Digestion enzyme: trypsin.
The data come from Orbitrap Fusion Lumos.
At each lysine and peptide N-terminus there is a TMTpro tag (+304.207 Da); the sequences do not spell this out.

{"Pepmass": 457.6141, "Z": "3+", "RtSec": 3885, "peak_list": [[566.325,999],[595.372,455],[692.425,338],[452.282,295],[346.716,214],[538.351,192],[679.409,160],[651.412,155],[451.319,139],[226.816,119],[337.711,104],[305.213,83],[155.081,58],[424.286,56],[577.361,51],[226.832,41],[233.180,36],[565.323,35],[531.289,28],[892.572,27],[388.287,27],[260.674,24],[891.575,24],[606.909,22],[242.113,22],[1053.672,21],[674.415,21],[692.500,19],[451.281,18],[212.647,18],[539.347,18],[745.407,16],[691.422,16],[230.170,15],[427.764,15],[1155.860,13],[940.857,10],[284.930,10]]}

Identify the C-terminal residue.
It is lysine (K).

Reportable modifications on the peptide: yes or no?
The answer is no.

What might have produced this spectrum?
FNIPGSK
Posterior probability: 99%

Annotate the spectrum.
{"566.33": "b2", "595.37": "y3", "692.43": "y4", "452.28": "b1", "346.72": "y4^2", "538.35": "y2", "679.41": "b3", "651.41": "a3", "451.32": "y1", "337.71": "y4-18^2", "305.21": "tag ion", "155.08": "internal PG", "424.29": "a1", "577.36": "y3-18", "260.67": "y2-18^2", "242.11": "internal PGS", "674.42": "y4-18"}

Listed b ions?
b1, b2 and b3.

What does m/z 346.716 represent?
Peak at m/z 346.716, assigned y4^2: the last 4 residues (PGSK), charge 2+.

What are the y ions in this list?
y1, y2, y3 and y4.